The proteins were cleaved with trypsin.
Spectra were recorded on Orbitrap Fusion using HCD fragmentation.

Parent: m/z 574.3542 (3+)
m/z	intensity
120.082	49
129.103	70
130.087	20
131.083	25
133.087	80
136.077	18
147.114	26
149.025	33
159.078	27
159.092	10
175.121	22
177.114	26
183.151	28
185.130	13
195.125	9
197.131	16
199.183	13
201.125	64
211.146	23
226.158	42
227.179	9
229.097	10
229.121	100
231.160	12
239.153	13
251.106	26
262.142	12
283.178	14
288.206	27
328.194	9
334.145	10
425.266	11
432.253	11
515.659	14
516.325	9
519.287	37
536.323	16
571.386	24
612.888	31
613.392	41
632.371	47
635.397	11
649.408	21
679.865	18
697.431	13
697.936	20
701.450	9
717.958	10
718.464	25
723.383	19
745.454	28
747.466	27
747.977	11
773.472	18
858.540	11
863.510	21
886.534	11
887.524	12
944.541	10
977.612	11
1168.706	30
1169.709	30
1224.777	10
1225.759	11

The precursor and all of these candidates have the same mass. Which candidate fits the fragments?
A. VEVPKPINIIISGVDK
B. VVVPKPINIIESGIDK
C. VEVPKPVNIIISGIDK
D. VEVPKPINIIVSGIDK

Answer: C
Matched b and y ions by option: 6 for A, 4 for B, 12 for C and 8 for D.

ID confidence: secure
Annotation: 229.12 is b2, 129.10 is y1-H2O, 201.13 is a2, 632.37 is y6, 519.29 is y5, 1169.71 is y11 isotope, 1168.71 is y11, 745.45 is y7, 147.11 is y1, 863.51 is b8, 649.41 is internal PKPVNI, 697.94 is y13 2+ isotope, 130.09 is y1-NH3, 536.32 is y10 2+, 697.43 is y13 2+, 262.14 is y2, 432.25 is y4, 858.54 is y8, 328.19 is b3